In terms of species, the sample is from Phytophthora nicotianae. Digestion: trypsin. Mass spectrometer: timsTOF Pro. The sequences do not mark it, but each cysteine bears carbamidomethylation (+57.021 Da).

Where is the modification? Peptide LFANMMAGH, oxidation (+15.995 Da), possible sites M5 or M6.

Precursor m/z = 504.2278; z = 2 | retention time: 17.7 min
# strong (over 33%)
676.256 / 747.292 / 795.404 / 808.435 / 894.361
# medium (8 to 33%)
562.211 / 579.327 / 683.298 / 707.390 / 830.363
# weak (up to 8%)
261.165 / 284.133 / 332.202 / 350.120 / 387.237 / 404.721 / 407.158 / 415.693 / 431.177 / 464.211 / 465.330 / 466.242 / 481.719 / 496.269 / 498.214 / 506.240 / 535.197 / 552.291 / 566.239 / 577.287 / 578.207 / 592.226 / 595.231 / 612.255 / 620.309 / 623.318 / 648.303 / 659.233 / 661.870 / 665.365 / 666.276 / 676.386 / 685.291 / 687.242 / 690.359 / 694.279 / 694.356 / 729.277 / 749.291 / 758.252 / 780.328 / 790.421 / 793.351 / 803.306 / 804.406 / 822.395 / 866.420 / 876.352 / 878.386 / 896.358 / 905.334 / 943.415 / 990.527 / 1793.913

Answer: M6 (LFANMM[+15.9949]AGH). The signal assigned to y_4 at 431.177 and b_5 at 577.287 is compatible with M6 and not with M5.

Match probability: 98%
Fragment annotation:
ion	m/z
y_3	284.133
b_3	332.202
MM[+15.9949]A internal	350.120
y_4	431.177
y_5-CH4SO	498.214
y_5	562.211
b_5	577.287
y_6-CH4SO	612.255
y_6-NH3	659.233
y_6	676.256
y_7-CH4SO	683.298
y_7	747.292
y_8-CH4SO	830.363
y_8	894.361